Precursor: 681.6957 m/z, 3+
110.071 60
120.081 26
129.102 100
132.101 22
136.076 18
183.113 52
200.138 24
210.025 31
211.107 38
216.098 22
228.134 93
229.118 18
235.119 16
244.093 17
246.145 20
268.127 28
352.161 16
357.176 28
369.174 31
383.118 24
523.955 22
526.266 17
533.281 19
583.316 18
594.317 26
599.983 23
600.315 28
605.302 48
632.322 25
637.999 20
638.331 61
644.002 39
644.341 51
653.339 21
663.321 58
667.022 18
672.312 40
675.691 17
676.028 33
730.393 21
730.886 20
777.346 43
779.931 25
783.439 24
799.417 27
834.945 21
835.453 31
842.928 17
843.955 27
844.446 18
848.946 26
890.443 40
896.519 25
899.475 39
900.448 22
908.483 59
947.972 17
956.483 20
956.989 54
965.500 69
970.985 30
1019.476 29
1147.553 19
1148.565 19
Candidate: LNEQVKAIKELGDHVTNL plus a sodium ion in place of a proton (+21.982 Da), site not determined
Confidence: 0.90
Close rivals: none in contention
Source protein: Ferritin heavy chain (FTH1, P02794); Residues: 139-156
Marked peaks: 110.07 immonium H, 132.10 y1, 200.14 a2, 211.11 b2-NH3, 216.10 int TN, 228.13 b2, 229.12 y2-NH3, 244.09 int NE, 246.15 y2, 357.18 b3, 583.32 y5, 644.00 y17^3+, 644.34 y17^3+ 13C, 675.69 precursor-H2O^3+, 676.03 precursor-NH3^3+, 730.39 y13^2+, 730.89 b13^2+, 777.35 y7, 779.93 y14^2+, 783.44 b7, 799.42 b14^2+, 834.95 y15-H2O^2+, 835.45 y15-NH3^2+, 843.96 y15^2+, 848.95 b15^2+, 890.44 y8, 896.52 b8, 899.48 b16^2+, 908.48 y16^2+, 947.97 b17-NH3^2+, 956.48 b17^2+, 956.99 y17-NH3^2+, 965.50 y17^2+, 1019.48 y9, 1147.55 y10, 1148.57 y10 13C

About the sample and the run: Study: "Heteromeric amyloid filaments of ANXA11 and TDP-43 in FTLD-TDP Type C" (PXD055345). The sample was obtained from Homo sapiens. Sample details: material: prefrontal cortex, sarkosyl-insoluble filament extract; clinical group: FTLD-TDP type C; extract: sarkosyl-insoluble, chymotrypsin digest; fraction: 1. Proteins were digested with chymotrypsin. Tandem mass spectra were obtained on Q Exactive Plus by means of HCD fragmentation.